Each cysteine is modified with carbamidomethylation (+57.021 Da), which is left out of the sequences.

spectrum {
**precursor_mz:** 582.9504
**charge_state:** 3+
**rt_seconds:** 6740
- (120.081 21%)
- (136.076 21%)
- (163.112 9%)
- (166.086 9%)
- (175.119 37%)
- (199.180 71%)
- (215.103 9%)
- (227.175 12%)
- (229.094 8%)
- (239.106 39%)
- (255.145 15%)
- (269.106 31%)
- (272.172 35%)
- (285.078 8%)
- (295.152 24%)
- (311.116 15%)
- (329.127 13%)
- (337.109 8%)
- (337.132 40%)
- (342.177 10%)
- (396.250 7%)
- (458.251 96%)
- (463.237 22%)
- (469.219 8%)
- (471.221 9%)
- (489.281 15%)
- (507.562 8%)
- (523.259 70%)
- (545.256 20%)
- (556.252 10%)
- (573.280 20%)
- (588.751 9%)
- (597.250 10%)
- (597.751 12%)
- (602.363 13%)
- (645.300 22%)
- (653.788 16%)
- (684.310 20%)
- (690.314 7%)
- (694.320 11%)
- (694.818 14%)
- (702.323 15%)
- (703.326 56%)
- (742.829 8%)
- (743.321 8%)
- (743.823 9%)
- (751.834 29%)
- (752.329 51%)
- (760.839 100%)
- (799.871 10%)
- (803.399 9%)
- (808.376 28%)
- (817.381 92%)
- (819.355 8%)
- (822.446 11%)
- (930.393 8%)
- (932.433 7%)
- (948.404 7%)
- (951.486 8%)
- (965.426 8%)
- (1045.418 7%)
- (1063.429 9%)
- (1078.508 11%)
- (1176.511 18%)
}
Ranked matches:
1. ILDVIGLPGEEDWPR + a calcium ion in place of two protons (+37.947 Da) (site open) [probable]
Precursor neutral mass: 1745.829 Da
Fragment ions: 760.839 y13(2+), 458.251 y3, 817.381 y14(2+), 199.180 a2, 703.326 y12(2+), 752.329 y13-17(2+), 175.119 y1, 272.172 y2, 751.834 y13-18(2+), 808.376 y14-18(2+), 684.310 y5-18, 573.280 y4, 545.256 y14(3+), 653.788 y11(2+), 255.145 y2-17, 702.323 y5, 694.818 y12-17(2+), 597.751 y10(2+) M+1, 227.175 b2, 694.320 y12-18(2+), 597.250 y10(2+), 556.252 y4-17, 215.103 int DV, 469.219 y12(3+), 507.562 y13(3+)

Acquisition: Origin (species): Homo sapiens. Recorded for this sample: strain: SMS-CTR; material: rhabdomyosarcoma cell line; genotype: HRAS Q61K mutant; extract: multiplexed kinase inhibitor bead enrichment. Protease: trypsin. The measurements used Q Exactive HF as the mass spectrometer and HCD for fragmentation.